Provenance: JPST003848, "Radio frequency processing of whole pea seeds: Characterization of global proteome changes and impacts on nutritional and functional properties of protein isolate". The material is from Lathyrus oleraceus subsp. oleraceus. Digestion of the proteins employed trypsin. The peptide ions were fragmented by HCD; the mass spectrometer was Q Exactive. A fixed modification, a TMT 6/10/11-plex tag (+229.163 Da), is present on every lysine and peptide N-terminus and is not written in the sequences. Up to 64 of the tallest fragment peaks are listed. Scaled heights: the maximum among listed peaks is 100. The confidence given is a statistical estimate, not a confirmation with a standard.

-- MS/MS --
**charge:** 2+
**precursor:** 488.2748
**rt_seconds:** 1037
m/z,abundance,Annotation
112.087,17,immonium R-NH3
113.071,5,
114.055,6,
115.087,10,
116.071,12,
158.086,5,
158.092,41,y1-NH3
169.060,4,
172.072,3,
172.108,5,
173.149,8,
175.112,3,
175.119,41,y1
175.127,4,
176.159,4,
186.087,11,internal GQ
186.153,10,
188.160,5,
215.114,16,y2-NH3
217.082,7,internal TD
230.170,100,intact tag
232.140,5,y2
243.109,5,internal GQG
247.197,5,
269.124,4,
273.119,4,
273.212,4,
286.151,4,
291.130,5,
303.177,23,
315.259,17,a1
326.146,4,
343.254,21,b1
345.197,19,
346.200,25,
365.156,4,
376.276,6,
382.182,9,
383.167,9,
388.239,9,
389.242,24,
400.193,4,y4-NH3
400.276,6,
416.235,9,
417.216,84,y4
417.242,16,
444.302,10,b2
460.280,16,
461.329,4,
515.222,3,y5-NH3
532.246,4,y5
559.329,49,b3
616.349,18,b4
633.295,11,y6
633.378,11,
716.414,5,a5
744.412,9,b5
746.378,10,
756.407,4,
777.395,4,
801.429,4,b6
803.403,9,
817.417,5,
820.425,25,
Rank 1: LTDGQGR (99%)
Modifications: only the fixed ones
Share of listed intensity explained: 57%
Measured neutral mass: 974.535 Da